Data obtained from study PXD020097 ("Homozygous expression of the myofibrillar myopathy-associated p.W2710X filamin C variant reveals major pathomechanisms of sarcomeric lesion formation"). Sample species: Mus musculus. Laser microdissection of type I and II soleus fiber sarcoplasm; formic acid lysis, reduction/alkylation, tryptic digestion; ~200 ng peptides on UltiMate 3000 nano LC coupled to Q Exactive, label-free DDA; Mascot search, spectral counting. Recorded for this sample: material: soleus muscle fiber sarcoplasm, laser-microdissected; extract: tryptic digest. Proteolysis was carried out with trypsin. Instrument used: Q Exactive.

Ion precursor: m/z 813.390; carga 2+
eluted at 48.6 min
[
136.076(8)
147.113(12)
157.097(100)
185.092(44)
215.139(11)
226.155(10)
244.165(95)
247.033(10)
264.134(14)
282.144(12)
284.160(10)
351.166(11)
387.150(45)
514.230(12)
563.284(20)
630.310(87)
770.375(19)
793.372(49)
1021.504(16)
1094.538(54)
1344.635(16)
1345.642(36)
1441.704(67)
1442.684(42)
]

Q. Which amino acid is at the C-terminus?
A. It is lysine (K).

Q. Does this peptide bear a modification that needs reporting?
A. No.

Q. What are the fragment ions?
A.
imm Y	136.076
y1	147.113
a2	157.097
b2	185.092
int(TL)	215.139
y2-H2O	226.155
y2	244.165
b3-H2O	264.134
b3	282.144
b4-H2O	351.166
int(PSSD)	387.150
b5-H2O	514.230
y6	630.310
y7	793.372
y10	1094.538
y12	1344.635

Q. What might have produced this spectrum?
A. {"SPPSYSTLYPSSDPK": "near certain"}